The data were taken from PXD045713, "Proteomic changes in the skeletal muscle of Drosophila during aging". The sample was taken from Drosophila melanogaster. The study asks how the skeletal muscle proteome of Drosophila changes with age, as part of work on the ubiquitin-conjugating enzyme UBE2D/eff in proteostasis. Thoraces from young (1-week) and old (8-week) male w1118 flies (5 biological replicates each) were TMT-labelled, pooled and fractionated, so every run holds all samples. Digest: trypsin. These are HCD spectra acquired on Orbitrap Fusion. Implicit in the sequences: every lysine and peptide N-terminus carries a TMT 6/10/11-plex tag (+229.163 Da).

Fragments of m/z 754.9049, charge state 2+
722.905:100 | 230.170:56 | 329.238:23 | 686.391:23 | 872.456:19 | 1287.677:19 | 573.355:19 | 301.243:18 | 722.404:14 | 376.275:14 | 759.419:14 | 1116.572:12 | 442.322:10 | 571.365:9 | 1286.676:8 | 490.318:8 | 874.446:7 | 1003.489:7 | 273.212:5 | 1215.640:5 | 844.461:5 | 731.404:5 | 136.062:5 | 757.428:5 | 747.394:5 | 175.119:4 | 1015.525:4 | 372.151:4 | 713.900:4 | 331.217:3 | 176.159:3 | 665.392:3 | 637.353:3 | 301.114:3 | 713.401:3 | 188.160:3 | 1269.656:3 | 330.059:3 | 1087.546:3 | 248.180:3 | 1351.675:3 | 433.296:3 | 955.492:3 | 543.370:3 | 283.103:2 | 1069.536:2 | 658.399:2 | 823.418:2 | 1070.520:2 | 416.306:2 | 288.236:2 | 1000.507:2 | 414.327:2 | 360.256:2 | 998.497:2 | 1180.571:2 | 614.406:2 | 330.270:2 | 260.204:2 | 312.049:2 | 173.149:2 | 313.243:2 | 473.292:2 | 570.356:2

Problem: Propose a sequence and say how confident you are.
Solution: VLEDADM(ox)NK (confidence 0.99)

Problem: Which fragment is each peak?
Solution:
mz,ion
722.91,p-CH4SO 2+
230.17,cleaved tag
329.24,b1
686.39,b4
872.46,b6
573.36,y3-CH4SO
301.24,a1
376.28,y1
759.42,y5-CH4SO
1116.57,y8-CH4SO
442.32,b2
571.37,b3
490.32,y2
874.45,y6-CH4SO
1003.49,y7-CH4SO
844.46,a6
757.43,b5
637.35,y3
955.49,b7-CH4SO
543.37,a3
1069.54,b8-CH4SO
658.40,a4
823.42,y5
414.33,a2
1180.57,y8
473.29,y2-NH3

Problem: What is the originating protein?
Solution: Endoplasmic reticulum chaperone BiP (Hsc70-3, P29844), residues 345 to 353.

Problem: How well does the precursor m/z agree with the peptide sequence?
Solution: The expected m/z is 754.9052, making the error -0.4 ppm.